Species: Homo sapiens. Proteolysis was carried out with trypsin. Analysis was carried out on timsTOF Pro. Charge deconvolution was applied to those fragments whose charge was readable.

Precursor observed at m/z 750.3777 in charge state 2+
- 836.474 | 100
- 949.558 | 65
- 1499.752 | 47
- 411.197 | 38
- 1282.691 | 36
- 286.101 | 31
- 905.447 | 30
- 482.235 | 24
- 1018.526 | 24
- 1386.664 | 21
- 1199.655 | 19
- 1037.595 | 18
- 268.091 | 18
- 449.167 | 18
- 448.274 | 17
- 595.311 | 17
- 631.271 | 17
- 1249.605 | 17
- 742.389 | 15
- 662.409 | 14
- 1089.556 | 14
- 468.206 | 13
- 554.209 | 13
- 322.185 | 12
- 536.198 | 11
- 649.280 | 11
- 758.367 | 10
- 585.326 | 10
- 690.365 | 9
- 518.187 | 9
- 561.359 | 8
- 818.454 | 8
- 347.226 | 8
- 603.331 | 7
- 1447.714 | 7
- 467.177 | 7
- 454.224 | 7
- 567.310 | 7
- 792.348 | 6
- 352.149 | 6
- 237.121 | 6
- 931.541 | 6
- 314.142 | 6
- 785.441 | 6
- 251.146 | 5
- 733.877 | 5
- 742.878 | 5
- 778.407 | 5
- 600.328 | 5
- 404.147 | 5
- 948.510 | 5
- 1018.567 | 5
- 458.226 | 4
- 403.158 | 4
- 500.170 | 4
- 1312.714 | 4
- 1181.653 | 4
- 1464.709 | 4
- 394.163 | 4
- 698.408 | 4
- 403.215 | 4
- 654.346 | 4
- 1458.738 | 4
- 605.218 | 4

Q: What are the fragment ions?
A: y3 (314.142), y4 (411.197), y5 (482.235), y7 (742.389), y11 (1249.605), y12 (1386.664), b2 (251.146), b3 (322.185), b5 (595.311), b6 (758.367), b7 (905.447), b8 (1018.526), b9 (1089.556), a5 (567.310), parent (1499.752)

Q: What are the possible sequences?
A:
1. IHAC(cam)LYFIAPTGH, probability 99%

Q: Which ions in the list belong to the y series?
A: y3, y4, y5, y7, y11 and y12.

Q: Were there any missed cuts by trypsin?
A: Count: 0.